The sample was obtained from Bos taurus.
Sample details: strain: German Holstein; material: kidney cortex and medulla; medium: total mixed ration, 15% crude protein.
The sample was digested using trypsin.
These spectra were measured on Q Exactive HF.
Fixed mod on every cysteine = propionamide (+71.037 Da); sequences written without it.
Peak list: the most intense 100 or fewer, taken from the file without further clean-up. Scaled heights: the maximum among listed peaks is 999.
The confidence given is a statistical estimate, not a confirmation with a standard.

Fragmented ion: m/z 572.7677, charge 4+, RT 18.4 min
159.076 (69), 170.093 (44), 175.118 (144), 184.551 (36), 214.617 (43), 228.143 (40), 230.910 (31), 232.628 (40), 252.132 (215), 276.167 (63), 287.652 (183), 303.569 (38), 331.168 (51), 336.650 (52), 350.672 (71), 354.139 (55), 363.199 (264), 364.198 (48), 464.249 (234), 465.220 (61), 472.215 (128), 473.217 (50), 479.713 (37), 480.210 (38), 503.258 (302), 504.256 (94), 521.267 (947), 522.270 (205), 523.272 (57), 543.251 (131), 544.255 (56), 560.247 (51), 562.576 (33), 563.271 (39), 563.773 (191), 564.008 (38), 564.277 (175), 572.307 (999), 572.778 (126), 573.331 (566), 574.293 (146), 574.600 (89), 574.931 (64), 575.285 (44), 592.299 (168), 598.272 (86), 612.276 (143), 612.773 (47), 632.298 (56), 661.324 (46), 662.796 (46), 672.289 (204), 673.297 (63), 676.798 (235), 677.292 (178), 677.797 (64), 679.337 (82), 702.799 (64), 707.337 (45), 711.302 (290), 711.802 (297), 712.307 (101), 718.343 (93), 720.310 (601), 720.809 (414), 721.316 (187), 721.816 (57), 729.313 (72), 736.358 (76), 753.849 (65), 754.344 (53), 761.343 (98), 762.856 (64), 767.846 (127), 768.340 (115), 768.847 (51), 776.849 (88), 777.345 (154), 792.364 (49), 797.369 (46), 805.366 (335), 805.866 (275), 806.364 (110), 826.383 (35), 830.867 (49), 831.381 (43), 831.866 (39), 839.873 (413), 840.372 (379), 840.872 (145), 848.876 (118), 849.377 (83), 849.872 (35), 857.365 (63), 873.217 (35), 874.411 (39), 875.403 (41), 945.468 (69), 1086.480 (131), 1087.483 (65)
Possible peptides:
1. AREDAEGQTQHESLGSAGTSTR: firm
Modifications: none
Theoretical neutral mass: 2287.0425 Da
Intensity explained: 69%
Protein match: Solute carrier family 23 member 1 (SLC23A1, A0AAA9TVF2)
Organism: Bos taurus
Measured neutral mass: 2287.042 Da
Fragment assignments: 175.118 = y1, 276.167 = y2, 363.199 = y3, 464.249 = y4, 232.628 = y4++, 521.267 = y5, 592.299 = y6, 679.337 = y7, 736.358 = y8, 228.143 = b2, 472.215 = b4, 543.251 = b5, 672.289 = b6, 336.650 = b6++, 729.313 = b7, 857.365 = b8, 479.713 = b9++, 1086.480 = b10, 612.276 = b11++, 676.798 = b12++, 720.310 = b13++, 776.849 = b14++, 805.366 = b15++, 848.876 = b16++, 503.258 = y5-H2O, 252.132 = y5-H2O++, 575.285 = y6-NH3, 287.652 = y6-H2O++, 661.324 = y7-H2O, 331.168 = y7-H2O++, 718.343 = y8-H2O, 707.337 = y14-H2O++, 170.093 = b3-H2O++, 711.302 = b7-H2O, 711.802 = b13-NH3++, 767.846 = b14-H2O++, 839.873 = b16-H2O++, 875.403 = b17-H2O++, 159.076 = SA internal, 354.139 = HES internal, 364.198 = y3 isotope, 473.217 = b4 isotope, 480.210 = b9++ isotope, 522.270 = y5 isotope, 523.272 = y5 2nd isotope, 544.255 = b5 isotope, 612.773 = b11++ isotope, 673.297 = b6 isotope, 712.307 = b13-NH3++ isotope, 720.809 = b13++ isotope, 721.316 = b13++ 2nd isotope, 721.816 = b13++ 3rd isotope, 777.345 = b14++ isotope, 805.866 = b15++ isotope, 806.364 = b15++ 2nd isotope, 840.372 = b16-H2O++ isotope, 840.872 = b16-H2O++ 2nd isotope, 849.377 = b16++ isotope, 849.872 = b16++ 2nd isotope, 1087.483 = b10 isotope